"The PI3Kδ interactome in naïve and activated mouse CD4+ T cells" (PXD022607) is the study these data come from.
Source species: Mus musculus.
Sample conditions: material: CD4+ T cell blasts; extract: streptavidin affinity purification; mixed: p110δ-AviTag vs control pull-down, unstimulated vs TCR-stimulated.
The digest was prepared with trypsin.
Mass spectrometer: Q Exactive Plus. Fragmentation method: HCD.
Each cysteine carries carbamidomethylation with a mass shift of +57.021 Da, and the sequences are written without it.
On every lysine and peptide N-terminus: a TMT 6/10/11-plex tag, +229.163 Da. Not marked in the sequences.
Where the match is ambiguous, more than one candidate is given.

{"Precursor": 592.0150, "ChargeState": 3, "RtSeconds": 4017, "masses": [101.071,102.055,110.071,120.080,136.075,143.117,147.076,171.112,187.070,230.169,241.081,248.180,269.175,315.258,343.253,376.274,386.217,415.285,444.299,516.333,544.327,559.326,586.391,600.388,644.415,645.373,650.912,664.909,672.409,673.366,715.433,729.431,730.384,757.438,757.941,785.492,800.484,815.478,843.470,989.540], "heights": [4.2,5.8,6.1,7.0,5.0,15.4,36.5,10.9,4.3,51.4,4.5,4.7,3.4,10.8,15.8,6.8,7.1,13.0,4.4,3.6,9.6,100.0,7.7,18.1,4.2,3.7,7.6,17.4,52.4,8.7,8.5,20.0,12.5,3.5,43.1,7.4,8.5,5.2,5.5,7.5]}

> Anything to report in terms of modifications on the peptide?
No, none to report.

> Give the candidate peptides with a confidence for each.
ITDIIGKEEGLGA [firm]

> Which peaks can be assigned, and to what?
147.076 is y2; 989.540 is y8; 343.253 is b1; 444.299 is b2; 559.326 is b3; 672.409 is b4; 785.492 is b5; 600.388 is b7(2+); 664.909 is b8(2+); 729.431 is b9(2+); 757.941 is b10(2+); 315.258 is a1; 644.415 is a4; 143.117 is int. IG-CO; 171.112 is int. IG; 187.070 is int. EG; 415.285 is int. GK; 544.327 is int. GKE; 673.366 is int. GKEE; 102.055 is imm(E); 230.169 is whole tag

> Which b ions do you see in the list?
b1, b2, b3, b4, b5, b7, b8, b9 and b10.

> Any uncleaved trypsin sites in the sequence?
1 missed, following K7.

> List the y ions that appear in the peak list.
y2 and y8.

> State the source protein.
Acetyl-CoA carboxylase 1 (Acaca, Q5SWU9), residues 1781 to 1793.